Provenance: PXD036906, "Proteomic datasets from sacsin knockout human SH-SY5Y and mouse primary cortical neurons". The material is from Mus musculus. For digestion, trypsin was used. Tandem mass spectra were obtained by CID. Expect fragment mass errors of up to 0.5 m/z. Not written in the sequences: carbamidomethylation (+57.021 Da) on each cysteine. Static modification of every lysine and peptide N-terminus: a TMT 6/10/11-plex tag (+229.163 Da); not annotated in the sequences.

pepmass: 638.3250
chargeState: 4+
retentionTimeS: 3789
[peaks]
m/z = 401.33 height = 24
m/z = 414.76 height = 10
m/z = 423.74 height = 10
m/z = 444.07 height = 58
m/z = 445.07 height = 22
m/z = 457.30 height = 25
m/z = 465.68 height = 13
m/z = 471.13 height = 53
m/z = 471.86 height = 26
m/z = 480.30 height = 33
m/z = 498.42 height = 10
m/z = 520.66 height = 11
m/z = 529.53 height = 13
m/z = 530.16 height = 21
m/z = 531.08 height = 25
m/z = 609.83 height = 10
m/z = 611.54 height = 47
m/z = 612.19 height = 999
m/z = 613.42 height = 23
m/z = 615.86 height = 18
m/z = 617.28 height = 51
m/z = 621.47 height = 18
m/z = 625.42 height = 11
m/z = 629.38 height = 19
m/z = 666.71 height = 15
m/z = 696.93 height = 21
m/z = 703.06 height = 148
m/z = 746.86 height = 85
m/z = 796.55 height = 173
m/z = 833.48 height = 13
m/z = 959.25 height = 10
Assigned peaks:
- 401.33: y5^2+
- 444.07: y4
- 445.07: y4 M+1
- 746.86: y10^2+ or b11^2+
- 796.55: y11^2+
Peptide call: TMPEGTIVCCLEEKPGDR
How sure: confident
Modifications: only the fixed ones
Chemical formula: C101[13C]8H182N26[15N]2O35S3
Share of listed intensity explained: 18%
Backbone bonds with an ion: 3 of 17
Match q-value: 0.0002
Neutral mass: 2549.271 Da
Peptide ends: one end was not made by the enzyme